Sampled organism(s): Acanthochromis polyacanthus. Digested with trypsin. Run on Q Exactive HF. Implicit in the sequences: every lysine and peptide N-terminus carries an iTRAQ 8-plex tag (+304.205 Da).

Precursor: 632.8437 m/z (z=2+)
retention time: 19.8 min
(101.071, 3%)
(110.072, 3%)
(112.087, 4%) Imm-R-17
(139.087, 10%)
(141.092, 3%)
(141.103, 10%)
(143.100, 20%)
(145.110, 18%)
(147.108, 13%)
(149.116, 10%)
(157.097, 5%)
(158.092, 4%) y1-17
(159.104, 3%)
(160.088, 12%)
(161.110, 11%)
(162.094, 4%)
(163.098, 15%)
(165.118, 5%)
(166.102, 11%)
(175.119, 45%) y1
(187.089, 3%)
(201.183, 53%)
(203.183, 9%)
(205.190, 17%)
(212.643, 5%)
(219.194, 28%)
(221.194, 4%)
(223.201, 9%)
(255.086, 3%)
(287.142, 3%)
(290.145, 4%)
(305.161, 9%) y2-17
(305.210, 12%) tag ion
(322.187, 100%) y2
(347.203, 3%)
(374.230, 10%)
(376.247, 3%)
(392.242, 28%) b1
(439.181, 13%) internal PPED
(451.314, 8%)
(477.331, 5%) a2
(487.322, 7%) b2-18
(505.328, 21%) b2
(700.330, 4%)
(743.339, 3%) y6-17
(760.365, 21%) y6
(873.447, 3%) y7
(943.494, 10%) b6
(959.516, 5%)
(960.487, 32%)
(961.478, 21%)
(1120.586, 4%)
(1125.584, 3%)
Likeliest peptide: SLPPEDFR - 95%
Mods: only the fixed ones
Calculated mass: 1263.6766 Da
Precursor mass error: -3.0 ppm
Share of listed intensity explained: 42%
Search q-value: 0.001
Precursor neutral mass: 1263.673 Da
Order not shown by the fragments: P3-D6